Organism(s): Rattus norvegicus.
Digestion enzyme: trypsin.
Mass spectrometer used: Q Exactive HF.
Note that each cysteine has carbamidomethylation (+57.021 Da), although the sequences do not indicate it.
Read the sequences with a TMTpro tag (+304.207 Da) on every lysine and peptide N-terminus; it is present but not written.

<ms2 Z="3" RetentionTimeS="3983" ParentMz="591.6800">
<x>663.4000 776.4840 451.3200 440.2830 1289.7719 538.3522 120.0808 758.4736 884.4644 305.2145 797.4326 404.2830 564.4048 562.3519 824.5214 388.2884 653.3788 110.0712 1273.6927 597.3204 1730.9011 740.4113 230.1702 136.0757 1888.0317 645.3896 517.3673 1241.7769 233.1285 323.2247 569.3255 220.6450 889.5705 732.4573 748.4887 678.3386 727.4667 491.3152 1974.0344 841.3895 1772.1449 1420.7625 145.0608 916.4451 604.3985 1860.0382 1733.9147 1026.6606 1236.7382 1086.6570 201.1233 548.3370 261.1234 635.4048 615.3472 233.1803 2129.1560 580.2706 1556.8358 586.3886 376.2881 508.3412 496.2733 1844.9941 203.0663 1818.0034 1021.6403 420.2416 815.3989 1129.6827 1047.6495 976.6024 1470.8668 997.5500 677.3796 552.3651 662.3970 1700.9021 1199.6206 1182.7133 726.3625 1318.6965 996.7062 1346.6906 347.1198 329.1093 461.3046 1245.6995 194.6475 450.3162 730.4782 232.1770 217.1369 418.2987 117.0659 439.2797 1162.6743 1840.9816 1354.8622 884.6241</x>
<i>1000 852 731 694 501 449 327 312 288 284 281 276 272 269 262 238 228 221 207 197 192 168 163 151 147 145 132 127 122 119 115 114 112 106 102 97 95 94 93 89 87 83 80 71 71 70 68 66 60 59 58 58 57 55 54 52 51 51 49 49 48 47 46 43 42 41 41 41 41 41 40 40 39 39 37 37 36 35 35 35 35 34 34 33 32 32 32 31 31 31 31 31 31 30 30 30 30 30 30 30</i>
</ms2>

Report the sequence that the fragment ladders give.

The precursor has m/z 591.6800 and charge 3+, which gives a neutral mass of 1772.018 Da.

y ladder, starting at 19.018 for water plus a proton, read from the C-terminus:
y1 451.3200: +432.3022 = K(+304.21)
y2 538.3522: +87.0322 = S
y3 653.3788: +115.0266 = D
y4 740.4113: +87.0325 = S
y5 797.4326: +57.0213 = G
y6 884.4644: +87.0318 = S
y7 997.5500: +113.0856 = L/I
Interval from the last y ion to the full peptide (MH+): 775.48 = a gap (residues unknown)

b series read N-terminus first; origin at a proton (1.007):
b1 404.2830: +403.2757 = V with the terminal +304.21
b2 491.3152: +87.0322 = S
b3 562.3519: +71.0367 = A
b4 663.4000: +101.0481 = T
b5 776.4840: +113.0840 = L/I
b6 889.5705: +113.0865 = L/I
b7 976.6024: +87.0319 = S

Peptide: VSATLLSGSDSK | calculated mass: 1772.018 Da. The steps do not tell L from I, so the letters chosen there are not shown by the ladders.

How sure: 0.99
Assigned peaks: internal SG-CO = 117.0659 | internal SG = 145.0608 | internal LS = 201.1233 | internal SD = 203.0663 | intact tag = 305.2145 | internal SGSD = 347.1198 | a1 = 376.2881 | b1 = 404.2830 | y1 = 451.3200 | b2 = 491.3152 | y2 = 538.3522 | b3 = 562.3519 | a4 = 635.4048 | b4-H2O = 645.3896 | y3 = 653.3788 | b4 = 663.4000 | y4 = 740.4113 | a5 = 748.4887 | b5-H2O = 758.4736 | b5 = 776.4840 | y5 = 797.4326 | y6 = 884.4644 | b6 = 889.5705 | b7 = 976.6024 | y7 = 997.5500